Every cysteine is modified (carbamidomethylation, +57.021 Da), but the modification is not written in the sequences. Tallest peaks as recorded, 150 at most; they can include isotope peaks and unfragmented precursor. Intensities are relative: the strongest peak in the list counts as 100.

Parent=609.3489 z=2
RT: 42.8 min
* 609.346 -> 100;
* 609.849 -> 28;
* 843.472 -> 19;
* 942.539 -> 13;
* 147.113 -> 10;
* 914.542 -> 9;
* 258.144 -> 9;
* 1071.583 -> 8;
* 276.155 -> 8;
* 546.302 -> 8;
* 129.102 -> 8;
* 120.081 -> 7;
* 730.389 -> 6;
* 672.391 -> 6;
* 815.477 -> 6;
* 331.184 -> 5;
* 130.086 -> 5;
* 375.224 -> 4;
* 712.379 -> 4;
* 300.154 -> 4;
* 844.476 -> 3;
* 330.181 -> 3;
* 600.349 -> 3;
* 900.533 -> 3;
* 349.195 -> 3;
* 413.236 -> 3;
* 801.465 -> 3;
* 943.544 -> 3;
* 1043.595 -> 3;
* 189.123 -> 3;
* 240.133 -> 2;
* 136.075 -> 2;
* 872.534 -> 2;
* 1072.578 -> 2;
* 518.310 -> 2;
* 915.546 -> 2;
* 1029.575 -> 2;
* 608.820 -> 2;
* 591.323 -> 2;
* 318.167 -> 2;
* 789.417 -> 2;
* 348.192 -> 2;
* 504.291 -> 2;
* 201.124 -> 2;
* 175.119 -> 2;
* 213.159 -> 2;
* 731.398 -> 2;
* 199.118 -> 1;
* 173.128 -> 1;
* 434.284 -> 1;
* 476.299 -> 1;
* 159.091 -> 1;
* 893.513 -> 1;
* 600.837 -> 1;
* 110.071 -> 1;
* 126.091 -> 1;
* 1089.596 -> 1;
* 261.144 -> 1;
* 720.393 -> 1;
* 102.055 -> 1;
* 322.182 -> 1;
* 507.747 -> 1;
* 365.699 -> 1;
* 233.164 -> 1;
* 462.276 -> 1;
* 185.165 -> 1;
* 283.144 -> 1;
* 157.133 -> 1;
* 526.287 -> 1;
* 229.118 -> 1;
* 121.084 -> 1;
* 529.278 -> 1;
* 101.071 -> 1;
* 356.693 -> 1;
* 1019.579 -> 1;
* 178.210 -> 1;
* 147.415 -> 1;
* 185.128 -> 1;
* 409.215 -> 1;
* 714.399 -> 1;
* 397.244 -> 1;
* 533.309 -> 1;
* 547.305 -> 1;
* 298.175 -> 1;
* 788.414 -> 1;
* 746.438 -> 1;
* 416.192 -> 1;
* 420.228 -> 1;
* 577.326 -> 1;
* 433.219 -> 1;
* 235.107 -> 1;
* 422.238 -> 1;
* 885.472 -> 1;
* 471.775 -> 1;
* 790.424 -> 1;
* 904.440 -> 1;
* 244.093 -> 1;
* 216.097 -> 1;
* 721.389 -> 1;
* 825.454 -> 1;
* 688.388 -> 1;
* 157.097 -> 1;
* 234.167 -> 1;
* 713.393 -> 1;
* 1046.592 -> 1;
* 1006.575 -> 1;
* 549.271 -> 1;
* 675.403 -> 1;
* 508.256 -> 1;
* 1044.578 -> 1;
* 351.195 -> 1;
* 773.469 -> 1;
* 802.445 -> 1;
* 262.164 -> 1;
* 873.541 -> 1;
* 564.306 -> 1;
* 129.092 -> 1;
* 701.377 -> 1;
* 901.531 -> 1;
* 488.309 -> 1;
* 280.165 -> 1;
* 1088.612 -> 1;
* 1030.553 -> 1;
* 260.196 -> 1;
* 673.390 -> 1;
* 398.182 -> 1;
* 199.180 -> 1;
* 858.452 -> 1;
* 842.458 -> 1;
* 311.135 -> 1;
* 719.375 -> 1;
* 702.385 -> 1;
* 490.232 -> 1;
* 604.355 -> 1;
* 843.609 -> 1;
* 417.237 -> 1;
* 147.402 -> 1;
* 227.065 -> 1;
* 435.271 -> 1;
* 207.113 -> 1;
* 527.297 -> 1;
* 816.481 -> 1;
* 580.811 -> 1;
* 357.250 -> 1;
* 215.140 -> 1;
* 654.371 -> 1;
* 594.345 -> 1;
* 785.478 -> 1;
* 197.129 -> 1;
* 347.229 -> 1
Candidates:
- (ac)-RSFIPSLVEK (75%)
Precursor neutral mass: 1216.683 Da
Ion assignments: imm. E (102.055) | imm. F (120.081) | imm. F iso1 (121.084) | y1-H2O+ (129.102) | y1-NH3+ (130.086) | y1+ (147.113) | int SL-CO (173.128) | int LV-CO (185.165) | b1+ (199.118) | int SL (201.124) | int SF-CO (207.113) | int LV (213.159) | int VE (229.118) | int SF (235.107) | y2-H2O+ (258.144) | y2+ (276.155) | int IPS-H2O (280.165) | int IPS (298.175) | b5++ (322.182) | int SFI-H2O (330.181) | int SFI (348.192) | b6-H2O++ (356.693) | b6++ (365.699) | y3+ (375.224) | int PSLV (397.244) | b7-H2O++ (413.236) | b3-NH3+ (416.192) | b7++ (422.238) | b3+ (433.219) | b8++ (471.775) | y4+ (488.309) | a4+ (518.310) | int PSLVE (526.287) | int PSLVE iso1 (527.297) | b4-NH3+ (529.278) | b4+ (546.302) | b4+ iso1 (547.305) | precursor-H2O++ (600.349) | precursor-NH3++ (600.837) | precursor++ (609.346) | precursor++ iso1 (609.849) | y6+ (672.391) | y6+ iso1 (673.390) | a6+ (702.385) | b6-H2O+ (712.379) | b6-H2O+ iso1 (713.393) | b6+ (730.389) | b6+ iso1 (731.398) | y7+ (785.478) | a7+ (815.477) | a7+ iso1 (816.481) | b7-H2O+ (825.454) | b7+ (843.472) | b7+ iso1 (844.476) | y8-H2O+ (914.542) | y8-H2O+ iso1 (915.546) | b8+ (942.539) | b8+ iso1 (943.544) | y9+ (1019.579) | a9+ (1043.595) | b9+ (1071.583) | b9+ iso1 (1072.578)

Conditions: Experimental condition: run type: standard; material: synthetic tryptic peptide pool. MS2 spectra: HCD, acquired on Orbitrap Fusion ETD. The peptides are synthetic standards.